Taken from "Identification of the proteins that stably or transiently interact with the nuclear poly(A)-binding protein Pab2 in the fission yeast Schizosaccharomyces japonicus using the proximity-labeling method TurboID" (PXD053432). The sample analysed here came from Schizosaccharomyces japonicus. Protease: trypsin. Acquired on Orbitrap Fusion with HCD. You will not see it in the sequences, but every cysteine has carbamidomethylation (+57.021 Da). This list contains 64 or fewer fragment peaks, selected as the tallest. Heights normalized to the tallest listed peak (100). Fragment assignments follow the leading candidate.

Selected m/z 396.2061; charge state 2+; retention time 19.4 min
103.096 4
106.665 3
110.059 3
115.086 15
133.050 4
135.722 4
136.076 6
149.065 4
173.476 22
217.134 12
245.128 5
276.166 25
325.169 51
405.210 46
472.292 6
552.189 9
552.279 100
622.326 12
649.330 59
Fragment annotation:
115.086: a2
217.134: int(PF-CO)
245.128: int(PF)
276.166: y2
325.169: y5++
405.210: y3
552.279: y4
649.330: y5
Best candidate: AAPFETR
Estimated confidence: 99%
Mods: none; Calculated monoisotopic mass: 790.3974 Da; Precursor mass error: +0.4 ppm; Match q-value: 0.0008; Organism: Schizosaccharomyces japonicus; Measured neutral mass: 790.398 Da; Order taken from the database: T6-R7